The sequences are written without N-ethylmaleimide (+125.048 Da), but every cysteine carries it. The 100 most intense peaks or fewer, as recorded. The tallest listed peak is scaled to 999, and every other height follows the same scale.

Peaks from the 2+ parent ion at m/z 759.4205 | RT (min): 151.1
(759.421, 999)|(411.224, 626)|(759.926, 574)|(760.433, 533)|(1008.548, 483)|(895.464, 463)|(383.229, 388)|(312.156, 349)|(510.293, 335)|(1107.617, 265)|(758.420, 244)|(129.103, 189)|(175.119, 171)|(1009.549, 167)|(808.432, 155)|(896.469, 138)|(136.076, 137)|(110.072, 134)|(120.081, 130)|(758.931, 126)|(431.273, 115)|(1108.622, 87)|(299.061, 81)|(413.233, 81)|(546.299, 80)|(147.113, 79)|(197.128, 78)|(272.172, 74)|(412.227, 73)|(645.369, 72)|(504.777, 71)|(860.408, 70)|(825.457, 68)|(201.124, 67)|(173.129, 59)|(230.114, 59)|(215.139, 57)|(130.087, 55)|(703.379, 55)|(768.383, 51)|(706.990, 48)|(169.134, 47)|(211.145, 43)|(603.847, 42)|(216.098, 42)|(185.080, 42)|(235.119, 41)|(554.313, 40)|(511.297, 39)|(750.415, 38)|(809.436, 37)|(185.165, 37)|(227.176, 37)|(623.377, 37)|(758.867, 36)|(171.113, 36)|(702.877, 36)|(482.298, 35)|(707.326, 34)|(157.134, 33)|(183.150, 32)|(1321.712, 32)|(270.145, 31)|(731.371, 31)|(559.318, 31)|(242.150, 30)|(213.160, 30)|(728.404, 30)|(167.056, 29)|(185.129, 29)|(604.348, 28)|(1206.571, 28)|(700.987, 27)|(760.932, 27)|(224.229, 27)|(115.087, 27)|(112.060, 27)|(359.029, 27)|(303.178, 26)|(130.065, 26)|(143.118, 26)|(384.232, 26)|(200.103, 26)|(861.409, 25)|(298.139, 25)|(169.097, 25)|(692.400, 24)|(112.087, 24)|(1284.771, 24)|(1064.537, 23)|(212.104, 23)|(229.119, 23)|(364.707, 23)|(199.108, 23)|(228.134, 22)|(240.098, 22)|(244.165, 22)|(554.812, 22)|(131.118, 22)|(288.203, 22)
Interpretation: (+26.02)-LGDVVISYVDKQR
Est. probability: 80%
Fragment ions: 112.09 is imm R-NH3 | 136.08 is imm Y | 169.13 is a2 | 173.13 is int IS-CO | 175.12 is y1 | 185.17 is int VI-CO | 197.13 is b2 | 201.12 is int IS | 213.16 is int VI | 303.18 is y2 | 312.16 is b3 | 383.23 is a4 | 384.23 is a4 13C | 411.22 is b4 | 412.23 is b4 13C | 431.27 is y3 | 482.30 is a5 | 504.78 is y8(2+) | 510.29 is b5 | 511.30 is b5 13C | 546.30 is y4 | 554.31 is y9(2+) | 554.81 is y9(2+) 13C | 603.85 is y10(2+) | 604.35 is y10(2+) 13C | 623.38 is b6 | 645.37 is y5 | 692.40 is b7-H2O | 750.42 is p-H2O(2+) | 759.42 is p(2+) | 759.93 is p(2+) 13C | 760.43 is p(2+) 13C2 | 760.93 is p(2+) 13C3 | 808.43 is y6 | 809.44 is y6 13C | 895.46 is y7 | 896.47 is y7 13C | 1008.55 is y8 | 1009.55 is y8 13C | 1107.62 is y9 | 1108.62 is y9 13C | 1321.71 is y11

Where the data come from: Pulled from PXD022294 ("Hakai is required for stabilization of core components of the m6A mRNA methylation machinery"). Derived from Drosophila melanogaster. Experimental condition: strain: S2R+; material: cells; genotype: control knockdown (lacZ dsRNA). Protein digestion was performed with trypsin. Instrument: Q Exactive Plus (fragmentation by HCD).